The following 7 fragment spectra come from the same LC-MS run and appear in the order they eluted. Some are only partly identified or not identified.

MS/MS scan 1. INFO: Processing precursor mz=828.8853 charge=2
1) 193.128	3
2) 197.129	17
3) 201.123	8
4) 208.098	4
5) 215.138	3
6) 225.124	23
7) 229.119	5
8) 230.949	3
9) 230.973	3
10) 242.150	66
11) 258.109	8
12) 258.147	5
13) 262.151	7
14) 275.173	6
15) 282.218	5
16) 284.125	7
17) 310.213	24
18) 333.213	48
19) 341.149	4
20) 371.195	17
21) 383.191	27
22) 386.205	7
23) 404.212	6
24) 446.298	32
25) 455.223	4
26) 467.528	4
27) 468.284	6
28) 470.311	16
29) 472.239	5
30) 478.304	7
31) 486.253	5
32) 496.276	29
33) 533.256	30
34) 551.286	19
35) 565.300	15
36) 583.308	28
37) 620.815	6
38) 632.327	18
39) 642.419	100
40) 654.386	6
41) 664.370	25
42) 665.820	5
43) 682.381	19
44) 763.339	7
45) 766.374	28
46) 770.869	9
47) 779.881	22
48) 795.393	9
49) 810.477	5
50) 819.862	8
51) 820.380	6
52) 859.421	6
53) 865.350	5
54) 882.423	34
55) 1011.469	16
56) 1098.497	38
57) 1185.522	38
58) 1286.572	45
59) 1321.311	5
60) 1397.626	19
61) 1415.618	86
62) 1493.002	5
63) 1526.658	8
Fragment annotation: y2 at 275.173; y3 at 404.212; y4 at 533.256; y5 at 632.327; y6 at 795.393; y7 at 882.423; y8 at 1011.469; y9 at 1098.497; y10 at 1185.522; y11 at 1286.572; y12 at 1415.618; b2 at 242.150; b3 at 371.195; b4 at 472.239; y2-NH3 at 258.147; y3-H2O at 386.205; y12-H2O at 1397.626; y13-NH3 at 1526.658; y13-H2O^2+ at 763.339; b2-NH3 at 225.124; precursor-H2O^2+ at 819.862; precursor-NH3^2+ at 820.380; internal VE-CO at 201.123; internal VE at 229.119; internal QE at 258.109
Peptide call: LQETSSQ(deam)SYVEEQK
Confidence: high, 99%
Could also be: n/a
Elemental formula: C69H109N17O30; Theoretical neutral mass: 1655.7526 Da; Precursor error: +2.1 ppm; Bond coverage: 11 of 13; Taxon: Homo sapiens; Precursor neutral mass: 1655.756 Da; Order not shown by the fragments: L1-Q2, Q13-K14

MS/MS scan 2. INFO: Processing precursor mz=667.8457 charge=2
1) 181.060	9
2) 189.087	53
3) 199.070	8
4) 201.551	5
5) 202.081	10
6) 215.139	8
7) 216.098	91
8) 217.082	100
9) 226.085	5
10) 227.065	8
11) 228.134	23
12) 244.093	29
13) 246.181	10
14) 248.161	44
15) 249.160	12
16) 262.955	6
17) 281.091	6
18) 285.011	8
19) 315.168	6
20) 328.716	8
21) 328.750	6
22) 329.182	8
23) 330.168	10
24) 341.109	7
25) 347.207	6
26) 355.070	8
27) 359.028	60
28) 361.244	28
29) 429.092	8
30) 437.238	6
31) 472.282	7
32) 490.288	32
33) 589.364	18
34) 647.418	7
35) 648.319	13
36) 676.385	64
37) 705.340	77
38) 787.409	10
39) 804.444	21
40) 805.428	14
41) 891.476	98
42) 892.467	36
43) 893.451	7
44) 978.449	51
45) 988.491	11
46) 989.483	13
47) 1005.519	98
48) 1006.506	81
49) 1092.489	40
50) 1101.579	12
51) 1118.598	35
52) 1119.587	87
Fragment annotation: y2 at 248.161; y3 at 361.244; y4 at 490.288; y6 at 676.385; y7 at 804.444; y8 at 891.476; y9 at 1006.506; y10 at 1119.587; b2 at 216.098; b3 at 329.182; y4-H2O at 472.282; y7-NH3 at 787.409; y8-H2O^2+ at 437.238; y9-H2O at 988.491; y9-NH3 at 989.483; y10-H2O at 1101.579; b2-NH3 at 199.070; internal IT at 215.139; internal QSV at 315.168
Peptide call: SQLN(deam)SQSVEITK
Confidence: low, 60%
Could also be: SQLNSQ(deam)SVEITK - very low, 30%
Taxon: Homo sapiens; Precursor neutral mass: 1333.677 Da

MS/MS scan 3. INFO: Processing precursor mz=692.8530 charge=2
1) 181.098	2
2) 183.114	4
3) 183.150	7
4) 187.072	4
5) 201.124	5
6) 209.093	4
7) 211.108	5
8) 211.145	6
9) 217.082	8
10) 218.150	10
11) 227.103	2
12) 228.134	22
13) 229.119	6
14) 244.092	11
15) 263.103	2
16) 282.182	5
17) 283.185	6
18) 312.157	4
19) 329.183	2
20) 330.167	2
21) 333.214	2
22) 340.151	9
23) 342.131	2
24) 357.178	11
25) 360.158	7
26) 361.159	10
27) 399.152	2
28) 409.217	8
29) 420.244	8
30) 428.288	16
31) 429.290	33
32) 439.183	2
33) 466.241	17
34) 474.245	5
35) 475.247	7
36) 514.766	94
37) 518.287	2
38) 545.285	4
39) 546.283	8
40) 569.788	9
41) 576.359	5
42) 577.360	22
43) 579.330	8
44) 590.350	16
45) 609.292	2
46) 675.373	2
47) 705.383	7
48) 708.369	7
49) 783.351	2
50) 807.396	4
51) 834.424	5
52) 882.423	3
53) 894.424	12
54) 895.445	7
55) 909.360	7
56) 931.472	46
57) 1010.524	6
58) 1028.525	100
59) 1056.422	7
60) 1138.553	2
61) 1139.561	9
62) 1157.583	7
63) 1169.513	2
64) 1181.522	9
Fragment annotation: y3 at 333.214; y4 at 420.244; y6 at 590.350; y7 at 705.383; y8 at 834.424; y9 at 931.472; y9^2+ at 466.241; y10 at 1028.525; y10^2+ at 514.766; b2 at 228.134; b3 at 357.178; y10-H2O at 1010.524; y11-H2O at 1139.561; b2-NH3 at 211.108; b3-NH3 at 340.151; a3 at 329.183; internal IS-H2O at 183.114; internal IS at 201.124; internal Q(deam)P at 227.103; internal NQ(deam) at 244.092; internal PED at 342.131; internal PEDG at 399.152; internal PPED at 439.183; internal PPEDGI at 609.292
Peptide call: LNQ(deam)PPEDGISSVK
Confidence: high, 98%
Could also be: n/a
Elemental formula: C59H97N15O23; Theoretical neutral mass: 1383.6882 Da; Precursor error: +2.4 ppm; Bond coverage: 8 of 12; Taxon: Homo sapiens; Precursor neutral mass: 1383.691 Da; Order not shown by the fragments: L1-N2, G8-I9, S11-K13

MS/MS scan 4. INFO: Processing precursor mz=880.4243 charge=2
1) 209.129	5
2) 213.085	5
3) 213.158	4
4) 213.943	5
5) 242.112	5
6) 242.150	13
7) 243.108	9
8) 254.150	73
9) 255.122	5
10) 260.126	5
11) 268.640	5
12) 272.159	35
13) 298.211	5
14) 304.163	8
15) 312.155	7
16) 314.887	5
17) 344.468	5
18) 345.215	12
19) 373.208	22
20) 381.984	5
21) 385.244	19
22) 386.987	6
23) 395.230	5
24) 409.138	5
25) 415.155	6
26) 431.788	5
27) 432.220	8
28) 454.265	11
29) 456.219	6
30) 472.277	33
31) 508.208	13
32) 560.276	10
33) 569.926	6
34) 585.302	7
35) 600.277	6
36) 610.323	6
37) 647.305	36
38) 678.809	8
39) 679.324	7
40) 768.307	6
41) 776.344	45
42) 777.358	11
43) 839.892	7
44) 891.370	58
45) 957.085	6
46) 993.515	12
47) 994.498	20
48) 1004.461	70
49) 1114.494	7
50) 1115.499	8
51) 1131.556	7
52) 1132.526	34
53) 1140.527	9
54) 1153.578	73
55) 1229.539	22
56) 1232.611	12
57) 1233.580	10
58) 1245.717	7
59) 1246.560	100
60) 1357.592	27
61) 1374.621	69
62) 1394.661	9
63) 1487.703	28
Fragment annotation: y2 at 304.163; y3 at 432.220; y4 at 560.276; y5 at 647.305; y6 at 776.344; y7 at 891.370; y8 at 1004.461; y9 at 1132.526; y10 at 1246.560; y11 at 1374.621; y12 at 1487.703; b3 at 272.159; b4 at 385.244; y9-H2O at 1114.494; y9-NH3 at 1115.499; y10-NH3 at 1229.539; y11-NH3 at 1357.592; y11-H2O^2+ at 678.809; b3-H2O at 254.150; b6-NH3 at 610.323; internal VL at 213.158; internal LQ at 242.150; internal QN at 243.108
Peptide call: ATVLQNQLDESQQER at M+1
Confidence: fairly high, 90%
Could also be: n/a
Elemental formula: C71H119N23O29; Theoretical neutral mass: 1757.8544 Da; Bond coverage: 11 of 14; Taxon: Homo sapiens; Precursor neutral mass: 1758.834 Da (M+1 peak); Order not shown by the fragments: A1-V3, E14-R15

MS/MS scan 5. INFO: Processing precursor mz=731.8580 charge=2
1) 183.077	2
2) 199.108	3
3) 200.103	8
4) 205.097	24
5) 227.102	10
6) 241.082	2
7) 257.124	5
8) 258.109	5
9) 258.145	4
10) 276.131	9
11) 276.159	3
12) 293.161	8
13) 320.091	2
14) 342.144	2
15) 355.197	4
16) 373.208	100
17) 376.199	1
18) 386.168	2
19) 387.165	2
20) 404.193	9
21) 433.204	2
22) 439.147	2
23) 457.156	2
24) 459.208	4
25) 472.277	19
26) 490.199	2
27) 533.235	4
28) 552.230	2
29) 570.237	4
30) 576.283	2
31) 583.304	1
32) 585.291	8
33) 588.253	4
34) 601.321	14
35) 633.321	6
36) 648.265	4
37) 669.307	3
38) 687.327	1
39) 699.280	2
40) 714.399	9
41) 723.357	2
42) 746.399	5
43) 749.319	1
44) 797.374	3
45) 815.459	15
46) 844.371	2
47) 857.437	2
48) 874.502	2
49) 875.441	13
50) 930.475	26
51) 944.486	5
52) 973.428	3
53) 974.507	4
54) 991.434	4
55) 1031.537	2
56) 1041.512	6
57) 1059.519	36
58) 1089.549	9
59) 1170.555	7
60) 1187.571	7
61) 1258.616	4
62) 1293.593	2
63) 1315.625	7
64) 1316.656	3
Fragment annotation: y2 at 276.159; y3 at 373.208; y4 at 472.277; y5 at 601.321; y6 at 714.399; y7 at 815.459; y8 at 930.475; y9 at 1059.519; y11 at 1258.616; y12 at 1315.625; b2 at 205.097; b3 at 276.131; b4 at 404.193; b5 at 533.235; b6 at 648.265; b7 at 749.319; b9 at 991.434; b11 at 1187.571; y2-H2O at 258.145; y3-H2O at 355.197; y5-H2O at 583.304; y9-H2O at 1041.512; y10-NH3 at 1170.555; y10-H2O^2+ at 585.291; b4-NH3 at 387.165; b8-H2O at 844.371; b9-H2O at 973.428; a4 at 376.199; precursor-NH3^2+ at 723.357; internal PE-CO at 199.108; internal AQ at 200.103; internal PE at 227.102; internal GAQ at 257.124; internal QQ(deam) at 258.109; internal GAQQ(deam) at 386.168; internal Q(deam)DTI at 459.208
Peptide call: FGAQQ(deam)DTIEVPEK
Confidence: high, 99%
Could also be: n/a
Elemental formula: C64H99N15O24; Theoretical neutral mass: 1461.6987 Da; Precursor error: +1.8 ppm; Bond coverage: 11 of 12; Taxon: Homo sapiens; Precursor neutral mass: 1461.701 Da; Order not shown by the fragments: E12-K13

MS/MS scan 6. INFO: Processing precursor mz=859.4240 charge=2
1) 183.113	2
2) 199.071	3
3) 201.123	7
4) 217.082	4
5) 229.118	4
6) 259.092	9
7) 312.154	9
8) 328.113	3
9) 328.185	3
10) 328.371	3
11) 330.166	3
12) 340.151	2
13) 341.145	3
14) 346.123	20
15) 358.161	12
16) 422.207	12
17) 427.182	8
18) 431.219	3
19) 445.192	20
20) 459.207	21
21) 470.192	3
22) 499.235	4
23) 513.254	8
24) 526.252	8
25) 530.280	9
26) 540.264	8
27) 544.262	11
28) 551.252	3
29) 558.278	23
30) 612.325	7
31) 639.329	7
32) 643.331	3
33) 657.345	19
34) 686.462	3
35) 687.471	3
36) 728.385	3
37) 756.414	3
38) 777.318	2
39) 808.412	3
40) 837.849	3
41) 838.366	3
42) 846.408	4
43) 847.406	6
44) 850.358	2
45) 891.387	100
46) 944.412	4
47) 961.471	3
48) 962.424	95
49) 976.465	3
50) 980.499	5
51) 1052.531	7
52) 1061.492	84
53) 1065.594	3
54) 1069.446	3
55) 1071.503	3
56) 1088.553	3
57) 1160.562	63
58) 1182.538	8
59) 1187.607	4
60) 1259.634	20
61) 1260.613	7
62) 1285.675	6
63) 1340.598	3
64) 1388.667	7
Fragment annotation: y4 at 422.207; y5 at 551.252; y8 at 891.387; y9 at 962.424; y10 at 1061.492; y11 at 1160.562; y12 at 1259.634; y13 at 1388.667; b2 at 201.123; b3 at 330.166; b4 at 459.207; b5 at 558.278; b6 at 657.345; b7 at 756.414; y9-H2O at 944.412; b2-H2O at 183.113; b3-H2O at 312.154; b5-H2O at 540.264; b6-H2O at 639.329; a5 at 530.280; internal SE-H2O at 199.071; internal SE at 217.082; internal EV at 229.118; internal EE at 259.092; internal SEE-H2O at 328.113; internal EVV at 328.185; internal EEV-H2O at 340.151; internal PNQ(deam) at 341.145; internal SEE at 346.123; internal EEV at 358.161; internal SEEV at 445.192
Peptide call: LSEEVVVAPNQ(deam)ESGMK
Confidence: low, 50%
Could also be: LSEEVVVAPN(deam)QESGMK - low, 45%
Taxon: Homo sapiens; Precursor neutral mass: 1716.833 Da

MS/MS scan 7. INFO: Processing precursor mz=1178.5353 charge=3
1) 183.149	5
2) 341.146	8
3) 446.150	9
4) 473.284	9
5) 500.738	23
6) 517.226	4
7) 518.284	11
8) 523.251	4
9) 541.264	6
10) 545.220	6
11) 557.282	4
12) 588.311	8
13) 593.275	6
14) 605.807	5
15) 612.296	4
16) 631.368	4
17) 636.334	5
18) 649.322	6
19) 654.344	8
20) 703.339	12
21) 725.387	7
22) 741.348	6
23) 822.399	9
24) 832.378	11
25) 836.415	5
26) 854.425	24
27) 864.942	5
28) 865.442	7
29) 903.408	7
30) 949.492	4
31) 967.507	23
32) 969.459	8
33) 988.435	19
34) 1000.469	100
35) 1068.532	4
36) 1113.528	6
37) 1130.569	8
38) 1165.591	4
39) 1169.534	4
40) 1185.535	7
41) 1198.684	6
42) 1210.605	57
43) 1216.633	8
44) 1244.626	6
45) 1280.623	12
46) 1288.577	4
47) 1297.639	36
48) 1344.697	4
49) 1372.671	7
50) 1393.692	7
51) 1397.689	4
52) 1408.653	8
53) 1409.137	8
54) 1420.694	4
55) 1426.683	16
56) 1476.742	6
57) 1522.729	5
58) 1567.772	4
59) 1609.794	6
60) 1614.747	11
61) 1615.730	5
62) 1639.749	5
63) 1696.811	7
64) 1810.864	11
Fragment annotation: y4 at 473.284; y5 at 588.311; y6 at 703.339; y7 at 832.378; y8 at 903.408; y9 at 1000.469; y9^2+ at 500.738; y10^2+ at 557.282; y11 at 1210.605; y11^2+ at 605.807; y12 at 1297.639; y12^2+ at 649.322; y13 at 1426.683; y15 at 1614.747; b5 at 541.264; b6 at 654.344; b7 at 725.387; b8 at 854.425; b9 at 967.507; b10 at 1130.569; b11 at 1244.626; b12 at 1372.671; y12-NH3 at 1280.623; y13-H2O at 1408.653; b5-H2O at 523.251; b6-H2O at 636.334; b8-H2O at 836.415; b9-H2O at 949.492; a2 at 183.149; internal PQD at 341.146; internal PQDSIA at 612.296
Peptide call: IPQDSIAEIYNQC(cam)EEQGMESPLPAEDDNAIR at M+1
Confidence: fairly high, 90%
Could also be: n/a
Elemental formula: C147H230N40O57S2; Theoretical neutral mass: 3531.5770 Da; Bond coverage: 19 of 30; Taxon: Homo sapiens; Precursor neutral mass: 3532.584 Da (M+1 peak); Order not shown by the fragments: I1-S5, C13-Q16, G17-M18, N28-R31

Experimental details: Material from Homo sapiens was analysed. Recorded for this sample: run type: fraction series; material: cell lysate tryptic digest; method: 2D SCX-RP UHPLC-MS/MS, long gradients; fraction: SCX 10 mM salt step. The sample was digested using trypsin. Fragmentation used: HCD.